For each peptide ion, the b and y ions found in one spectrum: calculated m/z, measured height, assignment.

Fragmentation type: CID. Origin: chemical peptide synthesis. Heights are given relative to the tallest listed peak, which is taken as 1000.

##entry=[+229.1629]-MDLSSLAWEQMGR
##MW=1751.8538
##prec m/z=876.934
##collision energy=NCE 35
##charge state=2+
m/z (Th),rel_int,annotation
1578.749,90,b12
1521.728,30,b11
1392.658,280,y12
1390.687,90,b10
1277.631,910,y11
1262.629,300,b9
1164.547,440,y10
1133.586,190,b8
1077.515,250,y9
990.483,270,y8
947.507,610,b7
806.361,270,y6
763.386,410,b5
696.832,20,y12²⁺
676.354,220,b4
620.282,120,y5
589.322,190,b3
491.239,250,y4
476.238,1000,b2
363.181,30,y3
361.211,160,b1
END

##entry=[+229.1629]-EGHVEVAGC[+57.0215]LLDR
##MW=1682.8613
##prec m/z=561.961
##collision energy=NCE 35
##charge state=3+
m/z (Th),rel_int,annotation
1032.514,130,y9
1008.531,10,b8
903.472,270,y8
880.473,20,b6
804.403,520,y7
781.404,60,b5
755.382,140,b12²⁺
733.366,670,y6
697.869,220,b11²⁺
676.345,120,y5
663.335,40,y12²⁺
652.362,90,b4
641.327,90,b10²⁺
634.824,10,y11²⁺
584.785,70,b9²⁺
553.293,350,b3
516.314,100,y4
504.769,120,b8²⁺
476.258,580,b7²⁺
452.239,30,y8²⁺
440.740,660,b6²⁺
416.234,50,b2
403.230,80,y3
402.705,10,y7²⁺
391.206,1000,b5²⁺
367.187,10,y6²⁺
359.213,30,b1
338.676,20,y5²⁺
326.684,230,b4²⁺
290.146,40,y2
277.150,230,b3²⁺
175.119,40,y1
END

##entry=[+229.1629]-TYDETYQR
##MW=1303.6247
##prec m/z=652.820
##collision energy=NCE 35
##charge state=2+
m/z (Th),rel_int,annotation
1130.520,160,b7
1002.462,160,b6
974.421,170,y7
839.398,200,b5
811.358,100,y6
738.351,290,b4
696.331,840,y5
609.308,1000,b3
567.289,310,y4
494.281,30,b2
466.241,40,y3
331.218,70,b1
303.178,40,y2
END

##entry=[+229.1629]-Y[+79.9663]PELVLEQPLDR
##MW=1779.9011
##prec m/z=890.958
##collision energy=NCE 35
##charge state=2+
m/z (Th),rel_int,annotation
1606.797,290,b11
1491.770,40,b10
1308.716,1000,y11
1281.633,490,b8
1211.663,40,y10
1153.574,720,b7
1082.620,230,y9
1024.532,290,b6
969.536,170,y8
911.448,410,b5
870.468,590,y7
812.379,450,b4
757.384,220,y6
699.295,210,b3
654.862,60,y11²⁺
628.341,410,y5
606.335,10,y10²⁺
570.253,40,b2
541.814,10,y9²⁺
500.283,360,y4
485.272,10,y8²⁺
473.200,640,b1
435.738,30,y7²⁺
403.230,20,y3
379.196,20,y6²⁺
290.146,10,y2
END